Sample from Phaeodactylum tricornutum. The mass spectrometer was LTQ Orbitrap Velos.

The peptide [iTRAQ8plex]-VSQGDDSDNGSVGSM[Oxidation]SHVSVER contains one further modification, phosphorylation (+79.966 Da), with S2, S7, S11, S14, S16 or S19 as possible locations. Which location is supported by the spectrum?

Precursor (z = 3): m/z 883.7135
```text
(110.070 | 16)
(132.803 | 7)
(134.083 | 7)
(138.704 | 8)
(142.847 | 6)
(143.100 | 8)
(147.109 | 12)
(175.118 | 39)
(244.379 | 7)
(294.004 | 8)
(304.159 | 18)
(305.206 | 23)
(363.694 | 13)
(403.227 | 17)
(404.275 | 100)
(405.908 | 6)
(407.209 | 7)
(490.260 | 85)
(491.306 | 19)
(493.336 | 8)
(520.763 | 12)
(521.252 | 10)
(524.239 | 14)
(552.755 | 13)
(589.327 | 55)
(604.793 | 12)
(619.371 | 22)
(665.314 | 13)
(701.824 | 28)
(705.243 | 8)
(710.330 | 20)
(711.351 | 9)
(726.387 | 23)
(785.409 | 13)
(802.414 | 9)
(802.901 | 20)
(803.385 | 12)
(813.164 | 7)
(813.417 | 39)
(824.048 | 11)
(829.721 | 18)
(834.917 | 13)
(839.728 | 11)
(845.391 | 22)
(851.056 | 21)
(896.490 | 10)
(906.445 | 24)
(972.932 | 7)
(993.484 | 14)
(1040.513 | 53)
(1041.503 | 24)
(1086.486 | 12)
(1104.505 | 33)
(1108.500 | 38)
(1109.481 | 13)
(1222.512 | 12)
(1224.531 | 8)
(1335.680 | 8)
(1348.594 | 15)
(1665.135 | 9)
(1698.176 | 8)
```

Result: site S11, [iTRAQ8plex]-VSQGDDSDNGS[Phospho]VGSM[Oxidation]SHVSVER. There is a fit between y9++ at 524.239, y10++ at 552.755 and y10 at 1104.505 and S11, and none between y9++ at 524.239, y10++ at 552.755 and y10 at 1104.505 and S14. Checked against b7 at 993.484 and b8 at 1108.500: S11 fits, no fit for S7. There is a fit between y9++ at 524.239, y7 at 813.417 and y10 at 1104.505 and S11, and none between y9++ at 524.239, y7 at 813.417 and y10 at 1104.505 and S16.

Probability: 95%
Peak annotations: 175.118 is y1, 304.159 is y2, 403.227 is y3, 490.260 is y4, 589.327 is y5, 726.387 is y6, 363.694 is y6++, 813.417 is y7, 407.209 is y7++, 524.239 is y9++, 1104.505 is y10, 552.755 is y10++, 404.275 is b1, 491.306 is b2, 619.371 is b3, 906.445 is b6, 993.484 is b7, 1108.500 is b8, 1040.513 is y10-CH4SO, 1086.486 is y10-H2O, 520.763 is y10-CH4SO++, 665.314 is y13-H3PO4++, 1348.594 is b11-H3PO4, 851.056 is precursor-H3PO4+++, 110.070 is imm. H, 305.206 is whole tag, 1041.503 is y10-CH4SO M+1